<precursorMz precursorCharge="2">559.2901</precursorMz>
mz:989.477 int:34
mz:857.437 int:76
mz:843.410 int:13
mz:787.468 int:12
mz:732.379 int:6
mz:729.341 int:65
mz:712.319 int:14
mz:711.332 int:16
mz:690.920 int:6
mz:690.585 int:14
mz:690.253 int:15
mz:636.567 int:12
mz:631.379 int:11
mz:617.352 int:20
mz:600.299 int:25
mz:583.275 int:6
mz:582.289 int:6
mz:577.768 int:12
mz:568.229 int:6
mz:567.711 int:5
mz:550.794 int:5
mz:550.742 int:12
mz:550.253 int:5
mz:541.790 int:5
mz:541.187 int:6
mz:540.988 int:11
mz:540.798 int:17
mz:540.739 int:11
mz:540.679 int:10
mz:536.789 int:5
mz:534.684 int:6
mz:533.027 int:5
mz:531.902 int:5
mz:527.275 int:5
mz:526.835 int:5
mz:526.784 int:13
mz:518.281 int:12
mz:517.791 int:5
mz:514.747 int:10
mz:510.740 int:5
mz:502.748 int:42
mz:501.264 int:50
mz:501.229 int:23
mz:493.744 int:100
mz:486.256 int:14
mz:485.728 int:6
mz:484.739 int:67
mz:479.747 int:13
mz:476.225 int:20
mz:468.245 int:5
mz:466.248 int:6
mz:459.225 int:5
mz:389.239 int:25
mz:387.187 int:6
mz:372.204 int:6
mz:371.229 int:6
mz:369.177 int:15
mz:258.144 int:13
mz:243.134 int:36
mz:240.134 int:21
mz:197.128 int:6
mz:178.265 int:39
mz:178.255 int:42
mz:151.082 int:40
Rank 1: KEQDVEKEL - confident
Mods: none; Molecular formula: C47H80N12O19; Error: -0.6 ppm; Intensity explained: 54%; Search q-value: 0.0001; Observed mass: 1116.566 Da; Order taken from the database: none
Fragment ions: b8^2 493.744 | b7 857.437 | b8-H2O^2 484.739 | b6 729.341 | y2-H2O 243.134 | y8 989.477 | b5 600.299 | y3 389.239 | b4 501.229 | b2-H2O 240.134 | y5 617.352 | b6-H2O 711.332 | b3-NH3 369.177 | b6-NH3 712.319 | VEKE internal 486.256 | b2 258.144 | y7-NH3 843.410 | y4 518.281 | y3-H2O 371.229 | b5-H2O 582.289 | y6 732.379 | b5-NH3 583.275 | EKE internal 387.187

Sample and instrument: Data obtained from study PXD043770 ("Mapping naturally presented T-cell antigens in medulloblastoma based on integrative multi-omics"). Organism(s): Homo sapiens. The sample: material: brain tumor tissue; clinical group: medulloblastoma; extract: HLA class I immunoprecipitation (W6/32). Data were acquired on peptides that had not been treated with a protease. Fragment spectra were generated by CID and measured on Orbitrap Fusion Lumos.